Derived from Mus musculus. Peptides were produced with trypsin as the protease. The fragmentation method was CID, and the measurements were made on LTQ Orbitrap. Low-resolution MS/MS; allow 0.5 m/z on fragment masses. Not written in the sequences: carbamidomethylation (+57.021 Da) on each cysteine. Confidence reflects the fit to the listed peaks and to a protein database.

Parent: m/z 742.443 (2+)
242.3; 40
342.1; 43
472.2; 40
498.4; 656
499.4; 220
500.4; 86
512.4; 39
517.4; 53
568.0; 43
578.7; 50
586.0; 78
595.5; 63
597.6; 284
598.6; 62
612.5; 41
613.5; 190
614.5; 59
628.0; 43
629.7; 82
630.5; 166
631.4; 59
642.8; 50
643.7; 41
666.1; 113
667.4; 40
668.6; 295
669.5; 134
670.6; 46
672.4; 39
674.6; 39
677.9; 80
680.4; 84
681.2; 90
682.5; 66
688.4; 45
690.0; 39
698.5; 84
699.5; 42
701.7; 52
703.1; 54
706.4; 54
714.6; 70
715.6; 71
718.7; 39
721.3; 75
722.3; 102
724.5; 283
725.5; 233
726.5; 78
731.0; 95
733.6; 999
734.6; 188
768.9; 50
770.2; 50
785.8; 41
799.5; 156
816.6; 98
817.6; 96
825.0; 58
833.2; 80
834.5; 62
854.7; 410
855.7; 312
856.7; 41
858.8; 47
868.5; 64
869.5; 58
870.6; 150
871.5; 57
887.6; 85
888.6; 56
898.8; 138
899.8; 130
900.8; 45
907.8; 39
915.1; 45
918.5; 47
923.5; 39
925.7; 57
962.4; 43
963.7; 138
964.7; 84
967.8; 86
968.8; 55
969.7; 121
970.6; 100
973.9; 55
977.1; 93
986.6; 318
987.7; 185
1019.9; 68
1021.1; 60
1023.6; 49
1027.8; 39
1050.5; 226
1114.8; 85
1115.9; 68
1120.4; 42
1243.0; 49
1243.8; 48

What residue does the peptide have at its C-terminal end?
R (arginine).

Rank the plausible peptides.
* QLQFLWAVPLIR, 99%

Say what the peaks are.
precursor-H2O++ (733.6) | y4 (498.4) | y7 (854.7) | b8 (986.6) | y6 (668.6) | y5 (597.6) | b5-NH3 (613.5) | b8 M+1 (987.7) | b5 (630.5) | b6-NH3 (799.5) | b7-NH3 (870.6) | y6 M+1 (669.5) | b8-NH3 (969.7) | b6 (816.6) | y8 (967.8) | b7 (887.6) | y9 (1114.8) | y9 M+1 (1115.9) | y5 M+1 (598.6) | b5 M+1 (631.4) | b5-NH3 M+1 (614.5) | b7-NH3 M+1 (871.5) | b7 M+1 (888.6) | b4 (517.4) | b5-H2O (612.5) | b2 (242.3)

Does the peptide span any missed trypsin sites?
Count: 0.

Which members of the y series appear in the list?
y4, y5, y6, y7, y8 and y9.

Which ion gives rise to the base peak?
The peak at m/z 733.6 is precursor-H2O++: the whole peptide after loss of water.

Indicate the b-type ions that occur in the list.
b2, b4, b5, b6, b7 and b8.